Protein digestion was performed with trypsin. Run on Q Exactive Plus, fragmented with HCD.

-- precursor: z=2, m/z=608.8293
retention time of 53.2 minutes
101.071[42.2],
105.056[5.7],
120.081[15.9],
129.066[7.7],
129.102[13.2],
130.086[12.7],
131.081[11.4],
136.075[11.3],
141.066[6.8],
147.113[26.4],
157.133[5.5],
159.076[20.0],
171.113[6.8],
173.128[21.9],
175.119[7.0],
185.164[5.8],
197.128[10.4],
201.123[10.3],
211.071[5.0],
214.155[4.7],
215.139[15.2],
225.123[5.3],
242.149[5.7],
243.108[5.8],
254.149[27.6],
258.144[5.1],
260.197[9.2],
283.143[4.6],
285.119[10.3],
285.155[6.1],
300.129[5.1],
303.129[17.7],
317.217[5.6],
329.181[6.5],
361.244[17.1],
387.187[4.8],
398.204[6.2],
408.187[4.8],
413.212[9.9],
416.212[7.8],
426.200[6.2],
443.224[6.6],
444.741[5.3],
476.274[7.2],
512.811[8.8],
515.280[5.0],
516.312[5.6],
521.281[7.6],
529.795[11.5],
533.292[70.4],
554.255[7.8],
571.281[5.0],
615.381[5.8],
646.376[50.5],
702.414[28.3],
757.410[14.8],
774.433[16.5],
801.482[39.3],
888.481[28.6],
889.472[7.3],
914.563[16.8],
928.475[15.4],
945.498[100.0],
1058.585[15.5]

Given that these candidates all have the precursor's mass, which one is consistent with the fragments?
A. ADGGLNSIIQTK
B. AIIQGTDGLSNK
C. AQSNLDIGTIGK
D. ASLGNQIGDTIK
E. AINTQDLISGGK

Pick D, ASLGNQIGDTIK. b and y ion matches: 1 for A, 1 for B, 2 for C, 16 for D and 1 for E.

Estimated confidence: 0.99
Peaks accounted for:
ion	m/z
y9	945.498
y5	533.292
y6	646.376
Q immonium	101.071
y8	888.481
b3-H2O	254.149
y1	147.113
internal SL-CO	173.128
b2	159.076
y3	361.244
y7	774.433
y10	1058.585
y9-NH3	928.475
internal TI	215.139
y7-NH3	757.410
y1-H2O	129.102
y1-NH3	130.086
y10 2+	529.795
a2	131.081
internal TI-H2O	197.128
internal SL	201.123
internal LGNQ	413.212
y2	260.197
b6-NH3	554.255
y10-NH3 2+	521.281
y4	476.274
internal LG	171.113
b2-H2O	141.066
b5	443.224
b4	329.181
b5-NH3	426.200
internal LGN	285.155
internal NQ	243.108
internal QI	242.149
y8 2+	444.741
internal SLG	258.144
internal GNQ	300.129
y5-H2O	515.280
b6	571.281
internal IGDT	387.187
internal QI-CO	214.155